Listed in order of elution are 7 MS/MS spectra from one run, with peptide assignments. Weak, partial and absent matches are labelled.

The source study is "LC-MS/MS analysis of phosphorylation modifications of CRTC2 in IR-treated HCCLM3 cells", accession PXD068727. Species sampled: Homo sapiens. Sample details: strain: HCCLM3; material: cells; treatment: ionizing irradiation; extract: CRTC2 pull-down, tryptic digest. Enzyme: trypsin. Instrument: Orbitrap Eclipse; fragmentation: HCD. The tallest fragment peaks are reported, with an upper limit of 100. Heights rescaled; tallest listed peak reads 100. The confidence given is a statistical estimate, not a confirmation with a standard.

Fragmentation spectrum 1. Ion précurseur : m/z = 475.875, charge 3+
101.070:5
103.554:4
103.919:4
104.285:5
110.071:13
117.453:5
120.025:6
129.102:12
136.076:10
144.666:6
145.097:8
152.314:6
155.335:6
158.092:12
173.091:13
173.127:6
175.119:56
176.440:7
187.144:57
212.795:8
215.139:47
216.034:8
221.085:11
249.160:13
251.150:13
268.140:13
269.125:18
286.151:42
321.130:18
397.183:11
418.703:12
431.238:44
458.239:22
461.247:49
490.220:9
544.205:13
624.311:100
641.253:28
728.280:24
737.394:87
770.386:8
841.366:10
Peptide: NM[Oxidation]SVHLSPC[Cysteinyl]FR
How sure: 85%
Next best: other - 15%
Intensity explained: 21%
Bonds covered: 5 of 10
Organism: Homo sapiens
Order taken from the database: N1-H5, C9-F10
Identified fragments: y1 at 175.119, y4 at 641.253, y5 at 728.280, y4²⁺ at 321.130, y3 at 544.205, immonium H at 110.071, y1-NH3 at 158.092, y6 at 841.366

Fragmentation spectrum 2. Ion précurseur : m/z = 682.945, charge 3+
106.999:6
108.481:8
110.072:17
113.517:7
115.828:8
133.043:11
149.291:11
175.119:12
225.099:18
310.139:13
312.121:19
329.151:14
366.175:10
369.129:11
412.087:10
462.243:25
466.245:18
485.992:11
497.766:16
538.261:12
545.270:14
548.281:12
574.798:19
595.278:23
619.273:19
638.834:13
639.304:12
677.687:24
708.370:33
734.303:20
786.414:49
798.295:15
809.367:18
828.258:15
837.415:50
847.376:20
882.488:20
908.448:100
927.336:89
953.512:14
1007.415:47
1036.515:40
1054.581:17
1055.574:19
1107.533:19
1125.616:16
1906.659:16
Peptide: VDDHDSEEIC[Carbamidomethyl]LDHLC[Cysteinyl]K
How sure: 30%
Next best: other - 70%
Identified fragments: b8 at 927.336, y7 at 1007.415, y5 at 734.303, b3-H2O at 312.121, y4 at 619.273, immonium H at 110.072, b7 at 798.295, y4²⁺ at 310.139, y2 at 369.129, immonium C(cam) at 133.043

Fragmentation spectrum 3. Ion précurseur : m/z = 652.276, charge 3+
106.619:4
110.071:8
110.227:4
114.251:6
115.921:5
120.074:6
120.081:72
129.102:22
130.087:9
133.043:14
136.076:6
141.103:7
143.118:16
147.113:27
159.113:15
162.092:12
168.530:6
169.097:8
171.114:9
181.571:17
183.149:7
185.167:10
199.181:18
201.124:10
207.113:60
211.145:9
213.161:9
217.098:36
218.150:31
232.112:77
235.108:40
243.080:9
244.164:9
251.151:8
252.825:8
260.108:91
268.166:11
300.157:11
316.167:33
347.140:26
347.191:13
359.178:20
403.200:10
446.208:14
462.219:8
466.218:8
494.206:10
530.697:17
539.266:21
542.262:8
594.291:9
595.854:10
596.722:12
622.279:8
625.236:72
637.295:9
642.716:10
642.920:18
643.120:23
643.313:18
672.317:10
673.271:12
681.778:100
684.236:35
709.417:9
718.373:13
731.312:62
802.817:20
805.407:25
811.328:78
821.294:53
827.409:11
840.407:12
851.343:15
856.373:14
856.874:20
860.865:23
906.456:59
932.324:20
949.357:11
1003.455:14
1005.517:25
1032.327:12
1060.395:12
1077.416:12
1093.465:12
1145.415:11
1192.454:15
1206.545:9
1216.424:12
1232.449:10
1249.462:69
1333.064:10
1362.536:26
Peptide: FSVC[Carbamidomethyl]VLGDQQHC[Cysteinyl]DEAK
How sure: 90%
Intensity explained: 68%
Bonds covered: 14 of 15
Organism: Homo sapiens
Order taken from the database: F1-S2
Identified fragments: y11²⁺ at 681.778, internal-VC[Carbamidomethyl] at 260.108, y13²⁺ at 811.328, internal-VC[Carbamidomethyl]-CO at 232.112, immonium F at 120.081, y10²⁺ at 625.236, y10 at 1249.462, y12²⁺ at 731.312, a2 at 207.113, y6 at 821.294, b2 at 235.108, b2-H2O at 217.098, y5 at 684.236, b3-H2O at 316.167, y2 at 218.150, y1 at 147.113, internal-SVC[Carbamidomethyl] at 347.140, y11 at 1362.536, y14²⁺ at 860.865, y1-H2O at 129.102, y13-NH3²⁺ at 802.817, y7-NH3 at 932.324, internal-VC[Carbamidomethyl]V at 359.178, y8-NH3²⁺ at 530.697, internal-LG-CO at 143.118, y9 at 1192.454, internal-SVC[Carbamidomethyl]V at 446.208, immonium C(cam) at 133.043, y3 at 347.191, y11-NH3²⁺ at 673.271, y8 at 1077.416, y8-NH3 at 1060.395, y9²⁺ at 596.722, y7 at 949.357, b4 at 494.206, y10-NH3 at 1232.449, internal-VL-CO at 185.167, y2-NH3 at 201.124, internal-LG at 171.114, internal-VL at 213.161, y1-NH3 at 130.087, immonium H at 110.071, y4 at 462.219

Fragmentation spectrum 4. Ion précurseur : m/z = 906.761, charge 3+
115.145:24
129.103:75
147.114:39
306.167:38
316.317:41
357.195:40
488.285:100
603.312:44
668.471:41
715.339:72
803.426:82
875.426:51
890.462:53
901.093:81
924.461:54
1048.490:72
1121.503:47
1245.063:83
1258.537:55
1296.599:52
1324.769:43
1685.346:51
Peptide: KTYTESYIARPDGDC[Carbamidomethyl]ASSLN[Deamidated]GGNIK
How sure: 90%
Intensity explained: 51%
Bonds covered: 7 of 24
Organism: Homo sapiens
Order taken from the database: K1-T2, Y3-E5, S6-A16, S18-L19, G21-I24
Identified fragments: y5 at 488.285, y23²⁺ at 1245.063, y8 at 803.426, prec-NH3³⁺ at 901.093, y1-H2O at 129.103, y20²⁺ at 1048.490, y9 at 890.462, y6 at 603.312, y1 at 147.114

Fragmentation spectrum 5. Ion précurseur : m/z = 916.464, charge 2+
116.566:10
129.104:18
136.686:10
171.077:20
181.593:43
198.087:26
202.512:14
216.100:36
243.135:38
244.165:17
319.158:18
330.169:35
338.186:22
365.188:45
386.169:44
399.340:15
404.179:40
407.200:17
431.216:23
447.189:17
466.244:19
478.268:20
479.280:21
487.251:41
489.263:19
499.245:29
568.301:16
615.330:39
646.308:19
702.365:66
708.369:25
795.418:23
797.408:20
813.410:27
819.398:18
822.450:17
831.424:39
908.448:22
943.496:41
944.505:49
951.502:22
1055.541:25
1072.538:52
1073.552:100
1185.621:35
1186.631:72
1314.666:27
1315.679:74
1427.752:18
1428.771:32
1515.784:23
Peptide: TSQSLEIELQ[Deamidated]SHLSMK
How sure: 85%
Next best: TSQSLEIELQSHLSMK as its M+1 isotope - 5%
A deamidated peptide is hard to tell from a heavier isotope of the unmodified one.
Intensity explained: 54%
Bonds covered: 11 of 15
Organism: Homo sapiens
Order taken from the database: T1-Q3, S14-K16
Identified fragments (top candidate): y9 at 1073.552, y11 at 1315.679, y10 at 1186.631, y6 at 702.365, y8 at 944.505, y3 at 365.188, b4-H2O at 386.169, b4 at 404.179, y5 at 615.330, y7 at 831.424, internal-SLE at 330.169, y12 at 1428.771, b5-H2O at 499.245, y14-H2O²⁺ at 813.410, y9-H2O at 1055.541, y13 at 1515.784, internal-SHL at 338.186, y4 at 478.268, b2-H2O at 171.077, b6 at 646.308, y1-H2O at 129.104

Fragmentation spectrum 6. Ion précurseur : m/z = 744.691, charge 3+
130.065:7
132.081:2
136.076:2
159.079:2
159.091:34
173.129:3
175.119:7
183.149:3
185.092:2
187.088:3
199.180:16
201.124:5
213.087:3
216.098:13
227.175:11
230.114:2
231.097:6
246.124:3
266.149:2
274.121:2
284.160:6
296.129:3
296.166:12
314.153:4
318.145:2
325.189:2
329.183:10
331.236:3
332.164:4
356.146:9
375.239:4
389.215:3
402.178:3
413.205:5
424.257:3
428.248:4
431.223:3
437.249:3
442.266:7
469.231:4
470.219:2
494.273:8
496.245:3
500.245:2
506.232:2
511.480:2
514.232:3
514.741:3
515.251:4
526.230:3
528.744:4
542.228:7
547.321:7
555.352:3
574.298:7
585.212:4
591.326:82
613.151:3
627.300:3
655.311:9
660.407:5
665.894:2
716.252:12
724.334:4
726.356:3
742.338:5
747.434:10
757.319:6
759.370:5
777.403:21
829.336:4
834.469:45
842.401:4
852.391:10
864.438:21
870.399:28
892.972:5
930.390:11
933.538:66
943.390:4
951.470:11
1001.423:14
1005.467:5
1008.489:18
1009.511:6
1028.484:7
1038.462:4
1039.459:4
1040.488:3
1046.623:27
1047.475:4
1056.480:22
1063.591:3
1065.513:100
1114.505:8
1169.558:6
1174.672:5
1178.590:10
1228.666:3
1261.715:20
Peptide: TQGNVFATDAILATLMSC[Cysteinyl]TR
How sure: 40%
Next best: other - 60%
Identified fragments: y8 at 1001.423, y5 at 716.252, y7 at 930.390, y9 at 1114.505, y1 at 175.119, b10 at 1005.467, y6 at 829.336, y4 at 585.212, b2-NH3 at 213.087, b5 at 500.245, b2 at 230.114

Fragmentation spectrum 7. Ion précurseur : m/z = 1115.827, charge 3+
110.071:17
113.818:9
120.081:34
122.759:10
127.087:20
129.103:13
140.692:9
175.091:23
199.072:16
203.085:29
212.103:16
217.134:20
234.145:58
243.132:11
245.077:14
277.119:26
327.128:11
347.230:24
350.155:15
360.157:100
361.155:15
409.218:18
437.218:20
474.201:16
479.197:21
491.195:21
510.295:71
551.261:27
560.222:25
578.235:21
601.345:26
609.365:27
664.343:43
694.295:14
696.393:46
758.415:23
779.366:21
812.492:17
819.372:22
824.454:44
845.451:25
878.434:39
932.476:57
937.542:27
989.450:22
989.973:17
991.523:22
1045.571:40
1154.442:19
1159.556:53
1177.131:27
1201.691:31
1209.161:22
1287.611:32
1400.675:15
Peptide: AMFESQSEDELTPFDMSIQC[Cysteinyl]IQSVYISK
How sure: 90%
Intensity explained: 48%
Bonds covered: 16 of 27
Organism: Homo sapiens
Order taken from the database: A1-M2, S5-Q6, S7-E10, L11-T12, P13-S17, S27-K28
Identified fragments: internal-PFD at 360.157, y4 at 510.295, y2 at 234.145, y9 at 1159.556, y6 at 696.393, y7 at 824.454, immonium F at 120.081, y10 at 1287.611, b2 at 203.085, y5 at 609.365, y8 at 937.542, y3 at 347.230, a2 at 175.091, y16²⁺ at 989.450, b4 at 479.197, internal-PFDM at 491.195, b10 at 1154.442, b3 at 350.155, y11 at 1400.675, b6 at 694.295, y1-H2O at 129.103